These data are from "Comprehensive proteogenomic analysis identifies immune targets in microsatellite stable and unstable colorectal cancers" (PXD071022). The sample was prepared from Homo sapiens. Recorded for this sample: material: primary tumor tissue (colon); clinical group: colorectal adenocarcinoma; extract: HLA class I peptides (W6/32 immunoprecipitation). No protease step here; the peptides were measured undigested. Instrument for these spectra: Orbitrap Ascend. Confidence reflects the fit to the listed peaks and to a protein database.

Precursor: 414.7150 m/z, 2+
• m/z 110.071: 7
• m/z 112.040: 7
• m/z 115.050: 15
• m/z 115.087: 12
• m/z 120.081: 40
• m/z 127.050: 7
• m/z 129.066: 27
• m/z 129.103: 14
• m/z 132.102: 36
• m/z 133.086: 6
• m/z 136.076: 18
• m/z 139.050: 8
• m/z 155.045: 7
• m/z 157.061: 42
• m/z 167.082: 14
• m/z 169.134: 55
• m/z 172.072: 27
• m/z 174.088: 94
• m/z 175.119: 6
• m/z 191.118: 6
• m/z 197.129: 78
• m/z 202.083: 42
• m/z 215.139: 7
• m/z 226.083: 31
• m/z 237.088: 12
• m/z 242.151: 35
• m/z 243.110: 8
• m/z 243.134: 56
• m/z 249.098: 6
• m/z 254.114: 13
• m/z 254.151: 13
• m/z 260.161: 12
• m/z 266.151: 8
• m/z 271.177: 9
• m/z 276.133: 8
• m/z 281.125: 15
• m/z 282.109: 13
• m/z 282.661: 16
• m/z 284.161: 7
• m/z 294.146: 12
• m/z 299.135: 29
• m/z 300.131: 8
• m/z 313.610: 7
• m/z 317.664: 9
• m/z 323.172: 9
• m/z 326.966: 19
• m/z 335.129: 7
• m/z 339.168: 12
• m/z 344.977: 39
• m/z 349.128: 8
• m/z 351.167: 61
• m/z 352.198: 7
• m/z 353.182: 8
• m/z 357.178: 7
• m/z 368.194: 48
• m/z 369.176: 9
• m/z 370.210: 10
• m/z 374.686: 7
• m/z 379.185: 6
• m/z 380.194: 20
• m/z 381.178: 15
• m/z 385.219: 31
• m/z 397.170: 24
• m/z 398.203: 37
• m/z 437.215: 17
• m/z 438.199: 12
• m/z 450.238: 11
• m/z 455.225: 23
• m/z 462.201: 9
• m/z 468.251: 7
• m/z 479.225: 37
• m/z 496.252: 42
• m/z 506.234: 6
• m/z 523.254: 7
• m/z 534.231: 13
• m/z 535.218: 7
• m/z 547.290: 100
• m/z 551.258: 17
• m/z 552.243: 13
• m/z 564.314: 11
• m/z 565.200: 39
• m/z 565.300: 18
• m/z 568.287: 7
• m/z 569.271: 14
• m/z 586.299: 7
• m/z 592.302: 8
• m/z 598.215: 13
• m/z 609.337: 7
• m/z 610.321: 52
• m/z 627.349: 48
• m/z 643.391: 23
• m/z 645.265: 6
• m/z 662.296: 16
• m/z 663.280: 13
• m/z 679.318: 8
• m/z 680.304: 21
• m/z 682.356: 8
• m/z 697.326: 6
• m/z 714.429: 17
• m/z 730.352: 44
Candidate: NSPVGNQL
Match confidence: confident
Other contenders: nothing close
Elemental formula: C34H57N11O13
Calculated monoisotopic mass: 827.4137 Da
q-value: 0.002
Observed mass: 827.415 Da
Peaks accounted for: 132.102 [y1] | 174.088 [a2] | 202.083 [b2] | 242.151 [y2-H2O] | 243.134 [y2-NH3] | 254.151 [internal-PVG] | 260.161 [y2] | 266.151 [internal-SPV-H2O] | 281.125 [b3-H2O] | 282.109 [b3-NH3] | 284.161 [internal-SPV] | 299.135 [b3] | 300.131 [internal-GNQ] | 357.178 [y3-NH3] | 368.194 [internal-PVGN] | 370.210 [a4] | 380.194 [b4-H2O] | 381.178 [b4-NH3] | 398.203 [b4] | 437.215 [b5-H2O] | 438.199 [b5-NH3] | 455.225 [b5] | 496.252 [internal-PVGNQ] | 551.258 [b6-H2O] | 552.243 [b6-NH3] | 569.271 [b6] | 610.321 [y6-NH3] | 627.349 [y6] | 679.318 [b7-H2O] | 680.304 [b7-NH3] | 697.326 [b7]